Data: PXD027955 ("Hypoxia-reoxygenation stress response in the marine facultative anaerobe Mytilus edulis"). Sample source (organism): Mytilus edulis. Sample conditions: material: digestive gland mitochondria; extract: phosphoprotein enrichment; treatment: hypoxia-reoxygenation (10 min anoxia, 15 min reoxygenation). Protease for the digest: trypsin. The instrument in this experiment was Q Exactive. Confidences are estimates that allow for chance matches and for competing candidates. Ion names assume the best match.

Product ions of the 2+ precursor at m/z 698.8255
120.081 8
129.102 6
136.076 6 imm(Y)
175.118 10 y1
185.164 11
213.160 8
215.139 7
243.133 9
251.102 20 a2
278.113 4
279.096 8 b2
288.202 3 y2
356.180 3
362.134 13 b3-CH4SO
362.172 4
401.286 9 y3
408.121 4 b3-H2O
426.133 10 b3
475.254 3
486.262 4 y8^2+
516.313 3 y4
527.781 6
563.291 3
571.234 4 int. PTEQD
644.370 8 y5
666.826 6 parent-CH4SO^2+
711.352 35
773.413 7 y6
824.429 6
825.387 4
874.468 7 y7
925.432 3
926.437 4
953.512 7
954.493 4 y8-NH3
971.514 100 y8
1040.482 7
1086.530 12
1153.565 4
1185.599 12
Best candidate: DYM(ox)PTEQDILR (0.99)
PTMs: oxidation on M3
Molecular formula: C59H93N15O22S
Theoretical neutral mass: 1395.6340 Da
Precursor mass error: +1.7 ppm
From protein: GNAO (MEDL_18185, A0A8S3RAD4)
Position in protein: 167-177
Organism: Mytilus edulis
Order not fixed by the main ion series: D1-Y2